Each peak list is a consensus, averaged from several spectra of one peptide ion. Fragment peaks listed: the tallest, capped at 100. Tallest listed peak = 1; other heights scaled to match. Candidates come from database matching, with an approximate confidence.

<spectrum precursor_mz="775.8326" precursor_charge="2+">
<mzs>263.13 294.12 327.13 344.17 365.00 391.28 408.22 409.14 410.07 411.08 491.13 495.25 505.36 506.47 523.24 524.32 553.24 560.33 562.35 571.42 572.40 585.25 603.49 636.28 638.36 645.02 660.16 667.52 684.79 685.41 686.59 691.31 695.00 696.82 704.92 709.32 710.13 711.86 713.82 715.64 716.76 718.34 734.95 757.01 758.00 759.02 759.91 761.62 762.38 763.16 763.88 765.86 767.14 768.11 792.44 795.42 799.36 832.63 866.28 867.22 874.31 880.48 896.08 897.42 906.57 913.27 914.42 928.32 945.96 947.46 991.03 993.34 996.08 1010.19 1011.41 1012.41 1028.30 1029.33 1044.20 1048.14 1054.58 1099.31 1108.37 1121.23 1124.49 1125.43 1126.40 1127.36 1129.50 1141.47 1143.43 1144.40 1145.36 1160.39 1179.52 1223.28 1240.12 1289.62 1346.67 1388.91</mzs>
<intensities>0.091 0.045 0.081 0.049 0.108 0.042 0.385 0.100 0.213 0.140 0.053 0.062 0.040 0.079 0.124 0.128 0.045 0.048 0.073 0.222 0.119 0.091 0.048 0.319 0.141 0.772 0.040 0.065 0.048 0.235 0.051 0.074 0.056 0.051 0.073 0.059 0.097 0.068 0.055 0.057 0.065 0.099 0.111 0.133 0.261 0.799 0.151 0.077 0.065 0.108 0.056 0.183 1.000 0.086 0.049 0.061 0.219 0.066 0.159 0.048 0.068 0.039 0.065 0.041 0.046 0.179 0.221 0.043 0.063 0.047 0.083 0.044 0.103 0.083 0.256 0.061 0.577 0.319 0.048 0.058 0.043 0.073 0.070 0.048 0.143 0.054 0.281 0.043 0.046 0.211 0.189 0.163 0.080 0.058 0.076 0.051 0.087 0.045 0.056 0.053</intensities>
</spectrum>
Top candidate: DFFIDNNNYNM[+15.9949]K
Probability: 99%
PTMs: oxidation on M11
Molecular formula: C68H95N17O23S
Matched intensity: 51%
Bonds covered: 9 of 11
Residues whose order the peaks leave open: N8-Y9, M11-K12
Peak identities: 263.13: b2; 294.12: y2; 408.22: y3; 409.14: y3 isotope; 410.07: b3; 495.25: a4; 505.36: b4-H2O; 523.24: b4; 553.24: y4-H2O; 571.42: y4 or y9^2+; 638.36: b5; 645.02: y10^2+; 685.41: y5; 686.59: y5 isotope; 718.34: y11^2+; 767.14: precursor-H2O^2+; 799.36: y6; 866.28: b7; 867.22: b7 isotope; 913.27: y7; 1011.41: y8-NH3; 1012.41: y8-NH3 isotope; 1028.30: y8; 1029.33: y8 isotope; 1124.49: y9-NH3; 1126.40: b9-NH3; 1127.36: b9-NH3 isotope; 1141.47: y9; 1143.43: b9; 1144.40: b9 isotope

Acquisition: The sample comes from Plasmodium falciparum. The spectra were recorded with CID fragmentation. MS2 resolution: low (0.5 m/z tolerance).